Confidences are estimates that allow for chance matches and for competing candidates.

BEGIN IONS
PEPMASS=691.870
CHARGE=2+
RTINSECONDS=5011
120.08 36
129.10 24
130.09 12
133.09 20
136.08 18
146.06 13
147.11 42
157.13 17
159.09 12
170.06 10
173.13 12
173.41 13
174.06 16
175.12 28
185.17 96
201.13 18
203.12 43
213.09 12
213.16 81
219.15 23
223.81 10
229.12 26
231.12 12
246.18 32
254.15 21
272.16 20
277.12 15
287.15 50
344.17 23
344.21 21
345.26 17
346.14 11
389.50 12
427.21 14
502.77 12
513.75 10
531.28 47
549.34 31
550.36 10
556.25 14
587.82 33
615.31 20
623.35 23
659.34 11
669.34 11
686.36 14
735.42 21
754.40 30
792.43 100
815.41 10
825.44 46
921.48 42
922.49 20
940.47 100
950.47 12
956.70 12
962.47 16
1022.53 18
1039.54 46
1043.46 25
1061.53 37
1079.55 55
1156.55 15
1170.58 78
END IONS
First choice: LVMVDAMTYAIR [99%]
Modified residues: none
Theoretical neutral mass: 1381.7098 Da
Share of listed intensity explained: 31%
Bonds covered: 6 of 11
Peak assignments: {"y1": 175.12, "y6": 754.40, "y7": 825.44, "y8": 940.47, "y9": 1039.54, "y10": 1170.58, "b2": 213.16, "b3": 344.21, "a2": 185.17, "immonium Y": 136.08}

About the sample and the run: The digestion used trypsin. How were the spectra acquired? On Orbitrap Fusion, using HCD.